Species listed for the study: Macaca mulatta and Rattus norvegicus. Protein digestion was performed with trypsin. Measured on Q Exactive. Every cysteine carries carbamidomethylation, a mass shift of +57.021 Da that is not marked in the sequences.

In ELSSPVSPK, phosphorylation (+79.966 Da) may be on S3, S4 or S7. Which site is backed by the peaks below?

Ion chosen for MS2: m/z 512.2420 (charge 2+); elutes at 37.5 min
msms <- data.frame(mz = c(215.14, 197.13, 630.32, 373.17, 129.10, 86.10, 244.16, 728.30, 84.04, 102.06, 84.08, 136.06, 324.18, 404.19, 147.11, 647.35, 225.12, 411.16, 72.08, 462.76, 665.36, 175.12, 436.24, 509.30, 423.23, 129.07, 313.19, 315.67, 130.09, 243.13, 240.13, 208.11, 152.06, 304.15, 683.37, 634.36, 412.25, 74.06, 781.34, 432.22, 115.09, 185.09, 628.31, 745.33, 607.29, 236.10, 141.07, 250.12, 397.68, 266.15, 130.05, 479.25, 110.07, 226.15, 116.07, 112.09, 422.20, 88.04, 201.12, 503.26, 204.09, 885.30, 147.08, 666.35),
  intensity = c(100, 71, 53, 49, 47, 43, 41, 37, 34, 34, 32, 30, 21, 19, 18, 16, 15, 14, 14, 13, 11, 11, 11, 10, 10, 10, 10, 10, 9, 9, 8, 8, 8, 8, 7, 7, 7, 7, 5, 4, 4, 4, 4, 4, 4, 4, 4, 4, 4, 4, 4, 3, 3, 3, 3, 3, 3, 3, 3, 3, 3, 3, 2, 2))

The peptide is ELSSPVS(ph)PK, with the modification on S7. Supporting ion data: y5^2 at 304.15, y3 at 411.16 and y5 at 607.29. Fit: S7, not S4. Fits S7, not S3: y5^2 at 304.15, y3 at 411.16 and y5 at 607.29.

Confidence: confident, 99%
Assignments: imm V = 72.08; imm E-18 = 84.04; imm K-17 = 84.08; imm L/I = 86.10; a1 = 102.06; y1-18 = 129.10; y1-17 = 130.09; y1 = 147.11; a2 = 215.14; b2-18 = 225.12; y2-18 = 226.15; b2 = 243.13; y2 = 244.16; y5^2 = 304.15; y3-98 = 313.19; y3 = 411.16; y4-98 = 412.25; y5-98 = 509.30; y5 = 607.29; y7-98 = 683.37; y7 = 781.34